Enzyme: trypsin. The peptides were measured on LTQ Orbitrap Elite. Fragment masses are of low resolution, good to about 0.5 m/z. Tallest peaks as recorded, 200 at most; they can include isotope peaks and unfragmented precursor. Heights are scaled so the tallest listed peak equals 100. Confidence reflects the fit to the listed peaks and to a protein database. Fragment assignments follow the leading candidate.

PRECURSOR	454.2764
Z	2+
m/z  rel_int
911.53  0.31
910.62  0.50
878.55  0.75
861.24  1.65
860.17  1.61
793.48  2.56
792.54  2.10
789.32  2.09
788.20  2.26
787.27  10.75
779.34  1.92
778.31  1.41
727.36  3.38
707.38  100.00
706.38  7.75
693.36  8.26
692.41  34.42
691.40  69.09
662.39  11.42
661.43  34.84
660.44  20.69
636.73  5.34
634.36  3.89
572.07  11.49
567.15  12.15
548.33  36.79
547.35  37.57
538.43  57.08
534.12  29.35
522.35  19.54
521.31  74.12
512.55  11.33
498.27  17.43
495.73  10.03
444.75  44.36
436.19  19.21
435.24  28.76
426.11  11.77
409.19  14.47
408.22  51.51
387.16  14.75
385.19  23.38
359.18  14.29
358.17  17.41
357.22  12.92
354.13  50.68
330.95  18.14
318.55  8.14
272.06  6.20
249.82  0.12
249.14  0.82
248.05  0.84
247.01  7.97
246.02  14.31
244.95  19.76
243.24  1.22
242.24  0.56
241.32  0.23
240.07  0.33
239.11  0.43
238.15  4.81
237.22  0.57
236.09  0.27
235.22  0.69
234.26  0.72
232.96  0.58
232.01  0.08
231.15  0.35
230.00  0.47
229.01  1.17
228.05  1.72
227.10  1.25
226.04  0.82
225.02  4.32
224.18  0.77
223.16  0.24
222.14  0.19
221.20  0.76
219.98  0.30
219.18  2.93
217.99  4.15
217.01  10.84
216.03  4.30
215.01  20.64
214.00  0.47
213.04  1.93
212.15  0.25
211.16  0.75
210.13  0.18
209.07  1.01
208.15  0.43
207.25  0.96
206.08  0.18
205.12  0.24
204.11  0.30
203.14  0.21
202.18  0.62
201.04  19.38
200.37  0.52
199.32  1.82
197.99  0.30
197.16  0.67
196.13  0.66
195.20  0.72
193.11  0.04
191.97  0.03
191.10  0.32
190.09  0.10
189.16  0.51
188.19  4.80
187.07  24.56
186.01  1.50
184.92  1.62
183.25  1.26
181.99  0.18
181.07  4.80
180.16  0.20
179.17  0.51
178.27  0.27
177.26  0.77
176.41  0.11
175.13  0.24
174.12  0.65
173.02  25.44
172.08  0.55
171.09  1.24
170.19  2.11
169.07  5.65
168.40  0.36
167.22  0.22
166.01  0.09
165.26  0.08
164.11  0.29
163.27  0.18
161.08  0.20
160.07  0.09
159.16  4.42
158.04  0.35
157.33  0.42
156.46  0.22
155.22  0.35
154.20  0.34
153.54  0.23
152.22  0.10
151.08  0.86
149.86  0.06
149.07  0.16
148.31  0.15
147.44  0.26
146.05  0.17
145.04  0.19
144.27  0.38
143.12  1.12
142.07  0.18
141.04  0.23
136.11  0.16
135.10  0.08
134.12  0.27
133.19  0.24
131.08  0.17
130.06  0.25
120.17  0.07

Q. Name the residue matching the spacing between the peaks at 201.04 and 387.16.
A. Between the peaks lies a gap of 186.12, matching tryptophan (W), for which the residue mass is 186.08.

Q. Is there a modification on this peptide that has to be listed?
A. Yes, it carries a heavy SILAC label on R7.

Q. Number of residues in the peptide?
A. Length: 7 residues.

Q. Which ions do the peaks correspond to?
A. 181.07 is y1 +R[+6.0201], 408.22 is y3 +NI, 521.31 is y4 +L, 707.38 is y5 +W, 354.13 is y5 2+, 201.04 is b2 +SL, 387.16 is b3 +W, 727.36 is b6 +LNI, 173.02 is a2, 159.16 is imm W, 409.19 is y3 13C, 522.35 is y4 13C

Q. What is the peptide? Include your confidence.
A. SLWLNIR[+6.0201]
Assignment confidence: fairly confident, 90%

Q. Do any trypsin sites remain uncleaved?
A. No.

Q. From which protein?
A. Polyamine deacetylase HDAC10 (HDAC10, Q969S8), residues 526 to 532 (not unique: other genes encoding it, 1).

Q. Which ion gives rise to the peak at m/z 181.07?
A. You are looking at y1 at m/z 181.07, which corresponds to the last residue (R), charge 1+.